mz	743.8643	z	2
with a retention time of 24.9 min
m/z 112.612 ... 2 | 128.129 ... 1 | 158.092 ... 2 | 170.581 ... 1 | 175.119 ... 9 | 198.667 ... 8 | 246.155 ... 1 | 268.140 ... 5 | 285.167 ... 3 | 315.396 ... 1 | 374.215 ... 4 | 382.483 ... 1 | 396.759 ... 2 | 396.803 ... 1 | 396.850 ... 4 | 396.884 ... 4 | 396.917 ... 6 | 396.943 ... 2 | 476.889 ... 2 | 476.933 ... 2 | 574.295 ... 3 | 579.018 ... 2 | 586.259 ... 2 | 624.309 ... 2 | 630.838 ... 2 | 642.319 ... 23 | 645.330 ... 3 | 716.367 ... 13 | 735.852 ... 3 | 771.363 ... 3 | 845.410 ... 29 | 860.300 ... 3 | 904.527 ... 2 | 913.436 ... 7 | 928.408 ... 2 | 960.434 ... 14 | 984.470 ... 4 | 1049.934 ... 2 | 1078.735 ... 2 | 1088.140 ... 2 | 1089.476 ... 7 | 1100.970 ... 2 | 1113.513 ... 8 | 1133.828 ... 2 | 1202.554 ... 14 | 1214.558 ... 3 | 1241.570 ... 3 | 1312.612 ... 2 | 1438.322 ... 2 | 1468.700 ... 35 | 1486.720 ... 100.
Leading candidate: QRIEDEAAAEQAR (confident, 99%)
Error: -2.1 ppm
Intensity explained: 71%
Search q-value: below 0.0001
Precursor neutral mass: 1485.714 Da
Stretches of unproven order: Q1-R2
Identified fragments:
175.119,y1 +R
246.155,y2 +A
374.215,y3 +Q
574.295,y5 +AE
645.330,y6 +A
716.367,y7 +A
845.410,y8 +E
960.434,y9 +D
1089.476,y10 +E
1202.554,y11 +I
285.167,b2 +QR
642.319,b5 +IED
771.363,b6 +E
913.436,b8 +AA
984.470,b9 +A
1113.513,b10 +E
1241.570,b11 +Q
1312.612,b12 +A
158.092,y1-NH3
268.140,b2-NH3
624.309,b5-H2O
1486.720,precursor

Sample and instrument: Biological source: Schistosoma mansoni. Recorded for this sample: material: esophageal fragment of adult worm; time: adult, 45 days after mouse infection. The proteins had been digested by trypsin. Instrument: Q Exactive HF.